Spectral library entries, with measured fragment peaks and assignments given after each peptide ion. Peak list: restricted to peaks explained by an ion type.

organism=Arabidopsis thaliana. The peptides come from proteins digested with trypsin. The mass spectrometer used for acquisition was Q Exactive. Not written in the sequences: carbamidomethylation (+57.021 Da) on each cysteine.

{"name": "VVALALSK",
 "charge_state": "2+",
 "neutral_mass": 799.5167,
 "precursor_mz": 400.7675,
 "mzs": [129.103, 130.087, 147.113, 171.150, 199.146, 216.135, 234.146, 256.167, 284.199, 347.230, 418.268, 602.392, 701.458],
 "intensities": [9598, 5067, 7885, 10000, 2603, 1394, 3780, 4414, 675, 1645, 2483, 7311, 1258],
 "label": ["y1-H2O", "y1-NH3", "y1", "a2", "b2", "y2-H2O", "y2", "int ALA", "int VAL", "y3", "y4", "y6", "y7"]}
Estimated confidence: confident

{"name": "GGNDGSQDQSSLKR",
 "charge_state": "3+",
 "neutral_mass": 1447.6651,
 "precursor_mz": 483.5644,
 "mzs": [158.093, 175.120, 229.094, 303.215, 327.094, 351.204, 416.298, 417.229, 472.255, 472.748, 481.262, 503.333, 524.775, 553.286, 590.362, 610.803, 718.427, 833.451, 961.509],
 "intensities": [1534, 10000, 1310, 1727, 1286, 2475, 1333, 2960, 1645, 6301, 1441, 2809, 2674, 4302, 6533, 2529, 4420, 6712, 1252],
 "label": ["y1-NH3", "y1", "b3", "y2", "b4-NH3", "y6-NH3++", "y3", "y7++", "y8-H2O++", "y8-NH3++", "y8++", "y4", "y9++", "y10++", "y5", "y11++", "y6", "y7", "y8"]}
Estimated confidence: confident

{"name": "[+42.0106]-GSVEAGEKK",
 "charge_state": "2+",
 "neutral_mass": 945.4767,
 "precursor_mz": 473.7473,
 "mzs": [129.103, 130.087, 147.114, 159.078, 159.114, 169.063, 169.099, 187.073, 187.109, 201.125, 229.121, 257.197, 258.145, 268.130, 275.209, 286.140, 315.169, 322.180, 380.715, 387.154, 415.185, 461.272, 464.746, 532.311, 643.342, 661.357, 760.423],
 "intensities": [8422, 1775, 4631, 396, 3109, 629, 679, 2640, 2701, 533, 1641, 410, 2889, 4123, 2996, 3184, 1312, 548, 389, 488, 605, 2857, 459, 5072, 3593, 10000, 1564],
 "label": ["y1-H2O", "y1-NH3", "y1", "a2", "int SV-CO", "b2-H2O", "int SV-H2O", "b2", "int SV", "int VE-CO", "int VE", "y2-H2O", "a3", "b3-H2O", "y2", "b3", "int GEK", "y6-H2O++", "y7++", "int EAGE", "b4", "y4", "p-H2O++", "y5", "y6-H2O", "y6", "y7"]}
Estimated confidence: confident

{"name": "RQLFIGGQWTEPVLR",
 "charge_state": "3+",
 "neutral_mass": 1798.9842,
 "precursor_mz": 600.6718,
 "mzs": [120.082, 159.093, 175.120, 197.129, 228.134, 242.667, 243.109, 288.204, 398.253, 467.300, 484.327, 517.331, 543.802, 545.323, 613.369, 630.409, 658.407, 714.419, 772.453, 872.514, 900.504],
 "intensities": [2654, 8423, 3188, 742, 691, 443, 484, 456, 567, 601, 9331, 580, 510, 3423, 2588, 1322, 3228, 7593, 2703, 3000, 10000],
 "label": ["immonium F", "immonium W", "y1", "int PV", "int IGG", "y4++", "int GGQ", "y2", "b3", "y4-NH3", "y4", "a4", "b9++", "b4", "y5", "a5", "b5", "y6", "b7", "a8", "b8"]}
Estimated confidence: confident